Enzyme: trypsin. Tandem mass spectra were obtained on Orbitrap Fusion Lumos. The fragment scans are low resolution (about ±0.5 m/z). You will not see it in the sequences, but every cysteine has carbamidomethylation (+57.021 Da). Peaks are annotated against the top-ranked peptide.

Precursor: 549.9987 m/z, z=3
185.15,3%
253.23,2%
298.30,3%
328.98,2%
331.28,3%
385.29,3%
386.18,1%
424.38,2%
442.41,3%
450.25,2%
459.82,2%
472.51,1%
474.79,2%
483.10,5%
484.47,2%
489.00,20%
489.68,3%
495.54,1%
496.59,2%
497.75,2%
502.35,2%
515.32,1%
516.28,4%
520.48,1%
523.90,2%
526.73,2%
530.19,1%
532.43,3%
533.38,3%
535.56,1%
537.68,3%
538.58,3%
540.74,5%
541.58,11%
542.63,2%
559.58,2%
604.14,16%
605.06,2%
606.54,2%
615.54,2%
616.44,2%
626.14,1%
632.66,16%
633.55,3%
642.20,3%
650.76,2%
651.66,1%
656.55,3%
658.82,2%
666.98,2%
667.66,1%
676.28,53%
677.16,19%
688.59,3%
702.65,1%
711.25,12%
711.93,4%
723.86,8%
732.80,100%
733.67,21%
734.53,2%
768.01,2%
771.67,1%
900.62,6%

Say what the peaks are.
m/z 559.58: y5
m/z 656.55: y6 +P
m/z 604.14: y11²⁺
m/z 632.66: y12²⁺ +G
m/z 676.28: y13²⁺ +S
m/z 732.80: y14²⁺ +I
m/z 489.00: y14³⁺
m/z 185.15: b2 +AL
m/z 298.30: b3 +I
m/z 385.29: b4 +S
m/z 442.41: b5 +G
m/z 541.58: y5-H2O
m/z 542.63: y5-H2O+i

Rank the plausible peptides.
* ALISGPPIKDPSALLR (very strong)